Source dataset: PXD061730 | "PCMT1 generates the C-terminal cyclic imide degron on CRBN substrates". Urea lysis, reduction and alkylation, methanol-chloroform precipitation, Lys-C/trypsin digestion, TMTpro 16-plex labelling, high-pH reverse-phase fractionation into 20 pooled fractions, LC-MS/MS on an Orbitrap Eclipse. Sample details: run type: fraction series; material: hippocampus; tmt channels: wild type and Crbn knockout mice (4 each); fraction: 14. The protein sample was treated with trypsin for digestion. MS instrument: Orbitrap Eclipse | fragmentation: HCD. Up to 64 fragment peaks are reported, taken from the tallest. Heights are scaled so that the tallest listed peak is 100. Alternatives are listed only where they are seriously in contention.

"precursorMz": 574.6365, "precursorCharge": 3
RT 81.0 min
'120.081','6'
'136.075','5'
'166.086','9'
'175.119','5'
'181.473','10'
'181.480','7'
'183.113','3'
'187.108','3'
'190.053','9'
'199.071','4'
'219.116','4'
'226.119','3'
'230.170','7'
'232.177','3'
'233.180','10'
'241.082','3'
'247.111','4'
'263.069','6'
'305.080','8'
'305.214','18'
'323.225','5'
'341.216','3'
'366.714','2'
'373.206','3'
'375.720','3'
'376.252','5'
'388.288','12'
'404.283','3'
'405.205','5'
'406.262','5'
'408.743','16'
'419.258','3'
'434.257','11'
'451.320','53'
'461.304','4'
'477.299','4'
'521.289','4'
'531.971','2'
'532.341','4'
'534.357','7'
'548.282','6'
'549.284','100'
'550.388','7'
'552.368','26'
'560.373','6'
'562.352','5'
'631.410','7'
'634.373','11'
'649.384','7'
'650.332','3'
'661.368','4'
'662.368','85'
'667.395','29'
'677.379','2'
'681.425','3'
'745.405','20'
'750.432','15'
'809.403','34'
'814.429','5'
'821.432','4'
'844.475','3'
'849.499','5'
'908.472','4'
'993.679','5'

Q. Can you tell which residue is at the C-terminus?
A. That is lysine (K).

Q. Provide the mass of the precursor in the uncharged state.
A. 1720.888 Da, the result of (m/z minus 1.00728) times 3.

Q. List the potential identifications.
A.
1. [TMTpro]-EDIM[Oxidation]VM[Oxidation]DTK[TMTpro] [99%]

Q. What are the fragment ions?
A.
- int(M[Oxidation]V-CO), 219.116
- int(M[Oxidation]V), 247.111
- int(M[Oxidation]D), 263.069
- tag ion, 305.214
- a1, 406.262
- b1, 434.257
- y1, 451.320
- a2, 521.289
- y2-H2O, 534.357
- b2, 549.284
- y2, 552.368
- a3, 634.373
- y3-H2O, 649.384
- b3, 662.368
- y3, 667.395
- b4-CH4SO, 745.405
- y4-CH4SO, 750.432
- b4, 809.403
- y4, 814.429
- b5-CH4SO, 844.475
- y5-CH4SO, 849.499
- b5, 908.472